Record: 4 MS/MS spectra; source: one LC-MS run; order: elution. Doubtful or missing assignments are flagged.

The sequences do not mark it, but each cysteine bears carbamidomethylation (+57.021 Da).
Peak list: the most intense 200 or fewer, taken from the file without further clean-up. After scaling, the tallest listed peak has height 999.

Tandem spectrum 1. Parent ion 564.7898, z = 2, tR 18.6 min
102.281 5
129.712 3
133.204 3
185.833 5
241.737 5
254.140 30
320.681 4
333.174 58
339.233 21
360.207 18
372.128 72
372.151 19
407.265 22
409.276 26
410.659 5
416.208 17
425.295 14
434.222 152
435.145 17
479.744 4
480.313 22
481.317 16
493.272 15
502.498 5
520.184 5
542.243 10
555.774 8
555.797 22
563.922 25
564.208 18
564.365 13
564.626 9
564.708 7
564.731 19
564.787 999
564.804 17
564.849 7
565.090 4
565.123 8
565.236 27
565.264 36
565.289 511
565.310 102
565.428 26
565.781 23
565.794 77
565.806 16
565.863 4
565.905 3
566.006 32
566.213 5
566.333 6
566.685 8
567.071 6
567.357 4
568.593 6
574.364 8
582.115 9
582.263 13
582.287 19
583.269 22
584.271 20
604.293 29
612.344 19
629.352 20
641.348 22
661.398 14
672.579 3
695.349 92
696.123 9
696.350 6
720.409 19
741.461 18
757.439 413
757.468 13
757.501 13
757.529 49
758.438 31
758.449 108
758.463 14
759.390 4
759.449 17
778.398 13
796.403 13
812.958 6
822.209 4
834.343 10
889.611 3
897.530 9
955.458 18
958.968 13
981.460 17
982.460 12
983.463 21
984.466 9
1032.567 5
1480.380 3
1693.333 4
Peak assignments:
y3 +GEK 333.174
y4 +T 434.222
y7 +PLI 757.439
b2 +Y[Phospho]K 372.128
b4 +PL 582.263
b5 +I 695.349
b6 +T 796.403
y4-H2O 416.208
parent-H2O^2 555.774
parent^2 564.787
b5+i 696.350
Assignment: Y[Phospho]KPLITGEK
Reliability: firm, 99%

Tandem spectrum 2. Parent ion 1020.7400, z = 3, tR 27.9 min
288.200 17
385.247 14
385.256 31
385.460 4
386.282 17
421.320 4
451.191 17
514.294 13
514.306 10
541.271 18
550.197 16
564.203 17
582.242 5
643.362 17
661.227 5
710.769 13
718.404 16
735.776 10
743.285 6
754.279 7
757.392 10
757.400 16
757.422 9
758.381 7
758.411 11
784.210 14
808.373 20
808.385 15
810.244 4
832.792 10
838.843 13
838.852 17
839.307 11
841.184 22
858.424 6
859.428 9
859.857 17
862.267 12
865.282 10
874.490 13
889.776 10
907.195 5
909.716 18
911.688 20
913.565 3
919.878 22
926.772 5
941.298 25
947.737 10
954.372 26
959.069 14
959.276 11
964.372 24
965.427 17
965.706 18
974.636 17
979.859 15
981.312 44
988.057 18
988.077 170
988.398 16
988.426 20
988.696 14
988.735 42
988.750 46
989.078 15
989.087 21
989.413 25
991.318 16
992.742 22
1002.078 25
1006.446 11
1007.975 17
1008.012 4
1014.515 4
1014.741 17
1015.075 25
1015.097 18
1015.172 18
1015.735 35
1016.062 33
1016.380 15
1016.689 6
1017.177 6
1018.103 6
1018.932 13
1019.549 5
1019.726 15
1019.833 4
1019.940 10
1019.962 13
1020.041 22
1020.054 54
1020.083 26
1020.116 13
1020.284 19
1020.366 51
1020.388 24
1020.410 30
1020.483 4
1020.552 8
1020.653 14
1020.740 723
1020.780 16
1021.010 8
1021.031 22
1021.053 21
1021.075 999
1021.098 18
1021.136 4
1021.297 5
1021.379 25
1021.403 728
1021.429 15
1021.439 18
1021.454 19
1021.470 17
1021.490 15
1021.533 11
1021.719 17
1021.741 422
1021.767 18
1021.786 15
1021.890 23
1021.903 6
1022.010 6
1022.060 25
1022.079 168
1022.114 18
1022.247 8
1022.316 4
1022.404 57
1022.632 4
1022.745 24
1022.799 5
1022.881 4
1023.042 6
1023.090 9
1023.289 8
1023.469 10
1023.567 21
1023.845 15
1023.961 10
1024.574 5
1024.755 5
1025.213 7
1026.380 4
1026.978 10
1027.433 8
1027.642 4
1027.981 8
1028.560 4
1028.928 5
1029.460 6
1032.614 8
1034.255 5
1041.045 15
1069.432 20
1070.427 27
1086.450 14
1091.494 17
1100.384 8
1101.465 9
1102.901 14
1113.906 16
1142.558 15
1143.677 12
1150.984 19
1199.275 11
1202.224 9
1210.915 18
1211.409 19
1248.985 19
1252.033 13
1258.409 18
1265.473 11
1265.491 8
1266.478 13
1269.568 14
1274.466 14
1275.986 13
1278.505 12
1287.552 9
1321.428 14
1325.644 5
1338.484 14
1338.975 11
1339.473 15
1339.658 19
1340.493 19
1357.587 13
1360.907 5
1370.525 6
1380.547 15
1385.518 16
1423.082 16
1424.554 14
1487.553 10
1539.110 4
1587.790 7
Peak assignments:
y2 +LR 288.200
y3 +P 385.256
y4 +E 514.294
y6 +DQ 757.392
y7 +T 858.424
y18^2 1086.450
y21^2 +DDQ 1265.473
y24^2 +SDL 1423.082
b15^2 838.843
b17^2 +S[Phospho]D 979.859
b23^2 1338.484
y12-H3PO4 1357.587
y19-H3PO4^2 1101.465
y23-H2O^2 1370.525
b7-H2O 743.285
parent-H3PO4^3 988.077
parent-H2O^3 1014.741
parent^3 1020.740
parent-H2O^3+i 1015.075
b23^2+i 1338.975
b23^2+2i 1339.473
Assignment: SQSDLDDQHDYDSVAS[Phospho]DEDTDQEPLR
Reliability: tentative, 40%
Close rivals: SQSDLDDQHDYDSVASDEDT[Phospho]DQEPLR (speculative, 30%); SQSDLDDQHDY[Phospho]DSVASDEDTDQEPLR (speculative, 10%); SQSDLDDQHDYDS[Phospho]VASDEDTDQEPLR (speculative, 5%)
The doubt is over which residue is modified.

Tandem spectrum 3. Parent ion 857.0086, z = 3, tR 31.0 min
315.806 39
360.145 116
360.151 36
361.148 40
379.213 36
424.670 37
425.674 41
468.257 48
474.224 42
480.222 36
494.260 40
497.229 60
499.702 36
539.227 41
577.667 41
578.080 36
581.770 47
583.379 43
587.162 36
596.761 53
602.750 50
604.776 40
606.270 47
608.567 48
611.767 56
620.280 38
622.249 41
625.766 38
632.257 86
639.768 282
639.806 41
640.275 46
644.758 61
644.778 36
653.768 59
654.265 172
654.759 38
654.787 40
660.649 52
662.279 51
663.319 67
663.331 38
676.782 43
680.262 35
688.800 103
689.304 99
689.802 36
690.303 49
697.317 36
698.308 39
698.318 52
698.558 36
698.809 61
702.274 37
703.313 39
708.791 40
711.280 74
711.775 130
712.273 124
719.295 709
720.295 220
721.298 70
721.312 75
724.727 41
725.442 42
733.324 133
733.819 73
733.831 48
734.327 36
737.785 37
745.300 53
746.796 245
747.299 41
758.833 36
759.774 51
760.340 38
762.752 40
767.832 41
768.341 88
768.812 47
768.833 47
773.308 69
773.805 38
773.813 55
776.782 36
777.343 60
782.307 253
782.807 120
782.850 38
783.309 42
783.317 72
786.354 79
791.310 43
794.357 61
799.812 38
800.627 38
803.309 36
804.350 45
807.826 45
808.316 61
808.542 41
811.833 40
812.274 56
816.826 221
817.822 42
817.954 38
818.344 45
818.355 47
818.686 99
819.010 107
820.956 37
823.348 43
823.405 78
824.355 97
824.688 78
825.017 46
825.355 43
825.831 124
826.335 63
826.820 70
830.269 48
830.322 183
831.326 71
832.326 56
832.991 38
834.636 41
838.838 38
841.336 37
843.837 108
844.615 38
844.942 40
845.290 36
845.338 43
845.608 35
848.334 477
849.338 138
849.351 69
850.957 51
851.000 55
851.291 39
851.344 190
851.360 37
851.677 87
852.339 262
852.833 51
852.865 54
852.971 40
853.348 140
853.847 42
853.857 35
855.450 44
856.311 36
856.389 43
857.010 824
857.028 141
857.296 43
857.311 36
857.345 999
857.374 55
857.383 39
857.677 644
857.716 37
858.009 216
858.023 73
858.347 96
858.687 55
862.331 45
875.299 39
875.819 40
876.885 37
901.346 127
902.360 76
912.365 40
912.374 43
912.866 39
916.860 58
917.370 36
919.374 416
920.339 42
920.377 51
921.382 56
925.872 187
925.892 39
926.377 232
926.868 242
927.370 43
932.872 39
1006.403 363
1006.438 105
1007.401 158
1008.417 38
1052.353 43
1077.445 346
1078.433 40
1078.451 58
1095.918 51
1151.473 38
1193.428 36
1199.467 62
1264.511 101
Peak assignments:
y3 +GFR 379.213
y4 +Y[Phospho] 622.249
y5 +P 719.295
y5^2 360.145
y6 +E 848.334
y6^2 424.670
y7 +A 919.374
y8 +S 1006.403
y9 +A 1077.445
y9^2 539.227
y11^2 +DA 632.257
y12^2 +I 688.800
b7 745.300
b11 1193.428
b12^2 +I 653.768
b13^2 +D 711.280
b14^2 +A 746.796
b15^2 +A 782.307
b16^2 +S 825.831
b18^2 +AE 925.872
b20^2 +PY[Phospho] 1095.918
y5-NH3 702.274
y6-H2O 830.322
y14-NH3^2 777.343
b9-H3PO4 901.346
b10-H3PO4^2 499.702
b12-H3PO4^2 604.776
b12-H2O^2 644.758
b13-H3PO4^2 662.279
b14-H2O^2 737.785
b15-H3PO4^2 733.324
b15-H2O^2 773.308
b16-H2O^2 816.826
b17-H2O^2 852.339
b18-H3PO4^2 876.885
b18-H2O^2 916.860
parent-H3PO4^3 824.355
parent-H2O^3 851.000
parent-NH3^3 851.344
parent^3 857.010
internal PPIDA 494.260
y12^2+i 689.304
y12^2+2i 689.802
y12^2+3i 690.303
y5+i 720.295
y5+2i 721.298
b15-H3PO4^2+i 733.819
b15-H3PO4^2+i 733.831
b15-H3PO4^2+2i 734.327
b14^2+i 747.299
b15-H2O^2+i 773.805
b15-H2O^2+i 773.813
b15^2+i 782.807
b15^2+2i 783.309
parent-H3PO4^3+i 824.688
parent-H3PO4^3+2i 825.017
parent-H3PO4^3+3i 825.355
b16^2+i 826.335
y6-H2O+i 831.326
y6-H2O+2i 832.326
y6+i 849.338
parent-NH3^3+i 851.677
b17-H2O^2+i 852.833
y7+i 920.377
y7+2i 921.382
b18^2+i 926.377
y8+i 1007.401
y9+i 1078.451
Assignment: TATCHSSSS[Phospho]PPIDAASAEPY[Phospho]GFR
Reliability: tentative, 55%
Close rivals: TATCHSSS[Phospho]SPPIDAASAEPY[Phospho]GFR (speculative, 25%); T[Phospho]ATCHSSSSPPIDAASAEPY[Phospho]GFR (speculative, 5%)
The doubt is over which residue is modified.

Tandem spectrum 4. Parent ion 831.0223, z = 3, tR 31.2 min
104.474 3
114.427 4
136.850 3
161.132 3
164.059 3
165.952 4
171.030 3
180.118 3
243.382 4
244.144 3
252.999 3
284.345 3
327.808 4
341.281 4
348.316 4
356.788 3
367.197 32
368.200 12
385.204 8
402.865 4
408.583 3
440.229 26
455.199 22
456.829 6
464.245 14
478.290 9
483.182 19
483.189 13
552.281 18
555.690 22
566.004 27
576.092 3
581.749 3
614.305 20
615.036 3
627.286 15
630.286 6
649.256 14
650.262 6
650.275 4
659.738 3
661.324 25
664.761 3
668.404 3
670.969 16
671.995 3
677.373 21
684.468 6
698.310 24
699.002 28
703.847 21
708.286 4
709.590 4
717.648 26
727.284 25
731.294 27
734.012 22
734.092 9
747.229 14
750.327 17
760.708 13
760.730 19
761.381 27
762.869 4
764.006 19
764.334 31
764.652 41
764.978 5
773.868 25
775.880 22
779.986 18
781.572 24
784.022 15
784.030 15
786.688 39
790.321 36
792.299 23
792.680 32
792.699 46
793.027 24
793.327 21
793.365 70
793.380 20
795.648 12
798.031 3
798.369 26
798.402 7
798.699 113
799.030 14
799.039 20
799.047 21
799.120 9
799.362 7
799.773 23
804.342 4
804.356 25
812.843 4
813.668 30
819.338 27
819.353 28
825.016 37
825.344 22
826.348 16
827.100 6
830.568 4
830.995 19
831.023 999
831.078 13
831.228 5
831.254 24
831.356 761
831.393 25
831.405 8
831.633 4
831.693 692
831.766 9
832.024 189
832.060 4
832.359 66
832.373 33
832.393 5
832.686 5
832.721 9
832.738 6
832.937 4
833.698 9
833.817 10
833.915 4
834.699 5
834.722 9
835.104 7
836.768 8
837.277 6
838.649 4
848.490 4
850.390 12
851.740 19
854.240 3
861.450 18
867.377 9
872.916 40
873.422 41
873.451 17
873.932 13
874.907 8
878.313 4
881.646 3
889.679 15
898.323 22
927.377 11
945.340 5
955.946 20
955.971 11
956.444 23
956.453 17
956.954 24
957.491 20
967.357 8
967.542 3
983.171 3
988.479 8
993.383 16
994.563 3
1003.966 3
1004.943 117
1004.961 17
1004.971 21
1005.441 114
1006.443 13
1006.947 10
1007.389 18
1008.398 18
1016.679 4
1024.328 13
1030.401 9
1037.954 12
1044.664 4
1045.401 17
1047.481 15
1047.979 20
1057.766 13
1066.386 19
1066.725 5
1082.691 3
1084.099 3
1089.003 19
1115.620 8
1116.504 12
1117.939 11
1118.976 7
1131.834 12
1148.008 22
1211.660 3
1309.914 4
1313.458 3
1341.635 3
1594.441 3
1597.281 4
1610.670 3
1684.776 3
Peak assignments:
y3 +FRR 478.290
y10^2 630.286
y13^2 +SSL 773.868
y15^2 +PT 872.916
y17^2 +PS[Phospho] 1004.943
y20^3 +STT[Phospho] 793.327
b4 483.182
b6 +PS[Phospho] 747.229
b8 +PT 945.340
b18^2 1007.389
y17-H3PO4^2 955.946
b4-H3PO4 385.204
b6-H3PO4 649.256
parent-H3PO4^3 798.369
parent-H2O^3 825.016
parent^3 831.023
b6-H3PO4+i 650.262
parent-H2O^3+i 825.344
y15^2+i 873.422
y17-H3PO4^2+i 956.444
y17-H3PO4^2+i 956.453
y17-H3PO4^2+2i 956.954
y17^2+i 1005.441
Assignment: LSTT[Phospho]PS[Phospho]PTSSLHEDGVEDFRR
Reliability: tentative, 40%
Close rivals: LS[Phospho]TTPS[Phospho]PTSSLHEDGVEDFRR (speculative, 15%)
The doubt is over which residue is modified.

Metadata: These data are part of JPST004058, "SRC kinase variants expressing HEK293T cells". In terms of species, the sample is from Homo sapiens. Recorded for this sample: strain: HEK293T; material: cell lysate; extract: TiO2 phosphopeptide enrichment. Proteins were cut into peptides with trypsin.